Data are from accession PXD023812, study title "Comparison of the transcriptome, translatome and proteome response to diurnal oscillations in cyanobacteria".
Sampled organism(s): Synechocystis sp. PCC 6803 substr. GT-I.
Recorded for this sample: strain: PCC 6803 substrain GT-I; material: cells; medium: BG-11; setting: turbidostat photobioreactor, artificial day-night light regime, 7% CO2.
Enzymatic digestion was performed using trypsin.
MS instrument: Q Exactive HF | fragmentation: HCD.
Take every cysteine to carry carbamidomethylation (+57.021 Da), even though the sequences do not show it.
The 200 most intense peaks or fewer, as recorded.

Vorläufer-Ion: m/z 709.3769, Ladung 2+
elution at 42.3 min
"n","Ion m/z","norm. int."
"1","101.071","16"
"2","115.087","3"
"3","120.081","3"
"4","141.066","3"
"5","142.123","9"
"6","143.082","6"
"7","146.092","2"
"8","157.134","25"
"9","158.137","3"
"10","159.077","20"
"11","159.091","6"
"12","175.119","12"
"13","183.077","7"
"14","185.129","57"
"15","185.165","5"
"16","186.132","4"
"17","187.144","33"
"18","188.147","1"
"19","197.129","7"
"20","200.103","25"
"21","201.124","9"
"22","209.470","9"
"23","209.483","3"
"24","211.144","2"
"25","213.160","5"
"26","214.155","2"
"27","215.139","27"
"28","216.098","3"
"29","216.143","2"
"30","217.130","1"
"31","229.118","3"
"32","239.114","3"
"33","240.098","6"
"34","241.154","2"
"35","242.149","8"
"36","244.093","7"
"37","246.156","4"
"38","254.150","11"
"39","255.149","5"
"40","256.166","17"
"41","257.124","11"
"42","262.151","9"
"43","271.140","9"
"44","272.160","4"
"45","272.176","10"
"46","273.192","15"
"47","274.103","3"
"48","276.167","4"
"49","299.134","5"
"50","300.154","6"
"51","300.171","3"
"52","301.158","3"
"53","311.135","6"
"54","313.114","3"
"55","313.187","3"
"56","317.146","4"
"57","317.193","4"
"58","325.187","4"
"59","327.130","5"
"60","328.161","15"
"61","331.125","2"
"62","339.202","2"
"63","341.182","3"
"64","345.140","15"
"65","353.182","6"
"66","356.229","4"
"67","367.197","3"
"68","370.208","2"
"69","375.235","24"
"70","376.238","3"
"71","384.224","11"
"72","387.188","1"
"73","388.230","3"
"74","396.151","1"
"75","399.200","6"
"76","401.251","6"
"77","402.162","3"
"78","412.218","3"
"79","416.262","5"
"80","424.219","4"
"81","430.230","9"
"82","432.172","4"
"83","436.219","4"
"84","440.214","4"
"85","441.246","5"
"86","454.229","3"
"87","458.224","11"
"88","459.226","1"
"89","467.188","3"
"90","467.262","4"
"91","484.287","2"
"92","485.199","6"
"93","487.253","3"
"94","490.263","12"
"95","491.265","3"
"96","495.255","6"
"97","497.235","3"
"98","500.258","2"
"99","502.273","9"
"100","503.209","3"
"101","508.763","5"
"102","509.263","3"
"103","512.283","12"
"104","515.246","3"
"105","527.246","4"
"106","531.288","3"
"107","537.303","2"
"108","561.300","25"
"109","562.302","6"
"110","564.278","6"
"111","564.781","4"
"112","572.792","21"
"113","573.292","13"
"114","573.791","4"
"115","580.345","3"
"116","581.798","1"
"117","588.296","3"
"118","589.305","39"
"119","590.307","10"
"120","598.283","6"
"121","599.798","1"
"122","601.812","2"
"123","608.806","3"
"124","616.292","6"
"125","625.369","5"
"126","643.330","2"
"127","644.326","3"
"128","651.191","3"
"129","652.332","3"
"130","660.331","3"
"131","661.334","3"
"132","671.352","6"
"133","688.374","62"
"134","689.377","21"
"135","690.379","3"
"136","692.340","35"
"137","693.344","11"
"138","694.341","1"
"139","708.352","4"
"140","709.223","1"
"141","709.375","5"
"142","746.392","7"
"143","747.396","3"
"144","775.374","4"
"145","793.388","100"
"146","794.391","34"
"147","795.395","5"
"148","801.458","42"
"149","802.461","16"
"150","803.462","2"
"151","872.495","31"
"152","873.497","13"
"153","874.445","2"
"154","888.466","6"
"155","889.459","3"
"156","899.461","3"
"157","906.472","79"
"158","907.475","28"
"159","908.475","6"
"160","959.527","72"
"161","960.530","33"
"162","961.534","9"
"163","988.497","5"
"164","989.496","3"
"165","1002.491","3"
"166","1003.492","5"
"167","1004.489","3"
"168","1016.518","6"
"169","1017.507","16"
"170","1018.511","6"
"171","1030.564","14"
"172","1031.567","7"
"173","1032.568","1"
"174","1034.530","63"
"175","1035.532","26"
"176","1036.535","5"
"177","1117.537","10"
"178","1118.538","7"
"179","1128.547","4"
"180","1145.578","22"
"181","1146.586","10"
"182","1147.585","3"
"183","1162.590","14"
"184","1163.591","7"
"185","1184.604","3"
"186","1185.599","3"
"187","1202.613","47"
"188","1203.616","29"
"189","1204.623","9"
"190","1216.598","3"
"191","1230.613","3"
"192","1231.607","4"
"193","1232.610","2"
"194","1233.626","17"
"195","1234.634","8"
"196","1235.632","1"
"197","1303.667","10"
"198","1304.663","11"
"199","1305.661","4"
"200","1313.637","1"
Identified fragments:
* 175.119 = y1
* 262.151 = y2
* 375.235 = y3
* 490.263 = y4
* 561.300 = y5
* 692.340 = y6
* 793.388 = y7
* 906.472 = y8
* 1034.530 = y9
* 1162.590 = y10
* 581.798 = y10 2+
* 1233.626 = y11
* 1304.663 = y12
* 185.129 = b2
* 256.166 = b3
* 384.224 = b4
* 512.283 = b5
* 625.369 = b6
* 775.374 = y7-H2O
* 888.466 = y8-H2O
* 1016.518 = y9-H2O
* 1017.507 = y9-NH3
* 508.763 = y9-H2O 2+
* 572.792 = y10-H2O 2+
* 1216.598 = y11-NH3
* 608.806 = y11-NH3 2+
* 644.326 = y12-NH3 2+
* 367.197 = b4-NH3
* 495.255 = b5-NH3
* 157.134 = a2
* 356.229 = a4
* 484.287 = a5
* 709.375 = prec 2+
* 115.087 = int(AA-CO)
* 143.082 = int(AA)
* 187.144 = int(LT-CO)
* 197.129 = int(LT-H2O)
* 200.103 = int(AQ)
* 201.124 = int(LS)
* 214.155 = int(QL-CO)
* 215.139 = int(LT)
* 229.118 = int(DL)
* 242.149 = int(QL)
* 257.124 = int(QQ)
* 271.140 = int(AAQ)
* 300.154 = int(ADL)
* 328.161 = int(AQQ)
* 370.208 = int(QQL)
* 387.188 = int(ADLS)
* 399.200 = int(AAQQ)
* 441.246 = int(AQQL)
* 101.071 = imm Q
* 158.137 = a2 M+1
* 186.132 = b2 M+1
* 188.147 = int(LT-CO) M+1
* 216.143 = int(LT) M+1
* 376.238 = y3 M+1
* 491.265 = y4 M+1
* 509.263 = y9-H2O 2+ M+1
* 562.302 = y5 M+1
* 573.292 = y10-H2O 2+ M+1
* 573.791 = y10-H2O 2+ M+2
* 693.344 = y6 M+1
* 694.341 = y6 M+2
* 794.391 = y7 M+1
* 795.395 = y7 M+2
* 907.475 = y8 M+1
* 908.475 = y8 M+2
* 1018.511 = y9-NH3 M+1
* 1035.532 = y9 M+1
* 1036.535 = y9 M+2
* 1163.591 = y10 M+1
* 1234.634 = y11 M+1
* 1235.632 = y11 M+2
* 1305.661 = y12 M+1
What it could be:
1. LAAQQLTMADLSR, probability 99%
Monoisotopic mass: 1416.7395 Da | Precursor error: -0.2 ppm | Share of listed intensity explained: 51% | Bonds covered: 12 of 12 | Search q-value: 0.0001 | Organism: Synechocystis sp. | Measured neutral mass: 1416.739 Da